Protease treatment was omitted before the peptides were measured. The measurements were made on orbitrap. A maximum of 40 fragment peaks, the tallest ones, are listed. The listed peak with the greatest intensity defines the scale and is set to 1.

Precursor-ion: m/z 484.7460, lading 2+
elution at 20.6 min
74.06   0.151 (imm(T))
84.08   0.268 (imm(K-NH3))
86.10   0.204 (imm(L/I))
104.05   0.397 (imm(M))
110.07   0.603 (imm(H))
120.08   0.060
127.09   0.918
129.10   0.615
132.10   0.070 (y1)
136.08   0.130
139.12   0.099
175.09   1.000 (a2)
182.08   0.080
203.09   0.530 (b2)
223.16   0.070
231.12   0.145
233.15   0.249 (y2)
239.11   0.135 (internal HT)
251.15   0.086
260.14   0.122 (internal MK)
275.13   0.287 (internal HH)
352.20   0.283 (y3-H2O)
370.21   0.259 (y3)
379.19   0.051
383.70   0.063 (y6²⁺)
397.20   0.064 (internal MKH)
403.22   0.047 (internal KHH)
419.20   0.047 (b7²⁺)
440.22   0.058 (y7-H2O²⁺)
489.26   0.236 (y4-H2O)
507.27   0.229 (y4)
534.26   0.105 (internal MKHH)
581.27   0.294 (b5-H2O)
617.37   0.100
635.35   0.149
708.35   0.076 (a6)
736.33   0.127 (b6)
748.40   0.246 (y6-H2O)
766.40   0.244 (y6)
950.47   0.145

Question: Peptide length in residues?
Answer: 8 residues in total.

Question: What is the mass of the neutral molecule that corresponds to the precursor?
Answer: From (m/z − 1.00728) × 2 we get 967.477 Da.

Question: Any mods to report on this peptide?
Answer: Nope.

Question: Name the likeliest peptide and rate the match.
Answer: AMMKHHTL
Reliability: 99%
Not ruled out: none

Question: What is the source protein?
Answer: Protein AAR2 homolog (AAR2, Q9Y312), residues 287 to 294.

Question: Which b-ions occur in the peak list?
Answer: b2, b6 and b7.

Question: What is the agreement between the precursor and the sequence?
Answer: Theoretical m/z 484.7439; mass error +4.4 ppm.

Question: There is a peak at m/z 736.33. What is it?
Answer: At m/z 736.33 the ion is b6, which denotes the first 6 residues (AMMKHH), charge 1+.